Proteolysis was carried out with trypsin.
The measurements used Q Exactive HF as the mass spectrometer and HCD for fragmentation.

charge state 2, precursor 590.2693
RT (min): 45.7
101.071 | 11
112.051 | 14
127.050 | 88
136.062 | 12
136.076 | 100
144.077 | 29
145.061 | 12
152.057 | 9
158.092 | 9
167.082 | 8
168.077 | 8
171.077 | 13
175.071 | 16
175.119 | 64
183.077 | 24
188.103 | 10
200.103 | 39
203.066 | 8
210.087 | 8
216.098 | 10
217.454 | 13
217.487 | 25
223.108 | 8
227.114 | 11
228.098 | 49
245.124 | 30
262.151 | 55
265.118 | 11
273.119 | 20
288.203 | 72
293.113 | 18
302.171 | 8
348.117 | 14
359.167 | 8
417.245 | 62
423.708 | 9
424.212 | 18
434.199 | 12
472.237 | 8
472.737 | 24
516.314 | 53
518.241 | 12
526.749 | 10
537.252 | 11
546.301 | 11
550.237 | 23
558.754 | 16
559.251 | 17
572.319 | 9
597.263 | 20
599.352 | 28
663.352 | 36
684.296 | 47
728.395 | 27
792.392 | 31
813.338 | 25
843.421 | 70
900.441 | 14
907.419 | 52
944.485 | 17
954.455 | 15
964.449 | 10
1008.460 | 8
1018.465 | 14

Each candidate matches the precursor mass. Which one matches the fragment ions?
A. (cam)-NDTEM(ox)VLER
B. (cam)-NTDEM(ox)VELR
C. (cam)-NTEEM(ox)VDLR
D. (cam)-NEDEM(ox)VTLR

(cam)-NTDEM(ox)VELR, option B.

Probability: 0.85
Peak identities: 144.077 (a1) | 158.092 (y1-NH3) | 175.119 (y1) | 245.124 (a2) | 273.119 (b2) | 288.203 (y2) | 417.245 (y3) | 516.314 (y4) | 599.352 (y5-CH4SO) | 663.352 (y5) | 728.395 (y6-CH4SO) | 792.392 (y6) | 843.421 (y7-CH4SO) | 907.419 (y7) | 1008.460 (y8)